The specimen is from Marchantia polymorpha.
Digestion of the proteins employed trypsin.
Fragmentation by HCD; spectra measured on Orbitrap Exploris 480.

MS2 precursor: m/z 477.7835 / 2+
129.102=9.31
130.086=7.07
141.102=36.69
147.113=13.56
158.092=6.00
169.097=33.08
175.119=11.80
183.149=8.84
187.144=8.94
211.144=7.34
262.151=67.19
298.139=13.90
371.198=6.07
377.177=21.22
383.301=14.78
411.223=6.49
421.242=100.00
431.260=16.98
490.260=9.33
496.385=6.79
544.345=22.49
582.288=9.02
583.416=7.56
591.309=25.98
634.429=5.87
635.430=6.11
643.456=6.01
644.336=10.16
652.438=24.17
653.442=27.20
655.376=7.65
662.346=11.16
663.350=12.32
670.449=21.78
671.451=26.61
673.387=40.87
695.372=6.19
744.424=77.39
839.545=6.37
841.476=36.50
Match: IPAELGNLK
Reliability: 0.99
Mods: none
Elemental formula: C43H75N11O13
Precursor error: -2.2 ppm
Explained intensity: 57%
Cleavages seen: 7 of 8
Organism: Marchantia polymorpha
Residues the ladder does not order: G6-N7
Assigned peaks:
y8^2+: 421.242
y7: 744.424
y6: 673.387
int PA-CO: 141.102
y8: 841.476
int PA: 169.097
y5: 544.345
y4: 431.260
int PAE: 298.139
y1: 147.113
y1-H2O: 129.102
int PAELGN: 582.288
a2: 183.149
y6-H2O: 655.376
b2: 211.144
y1-NH3: 130.086
b4: 411.223
b7: 695.372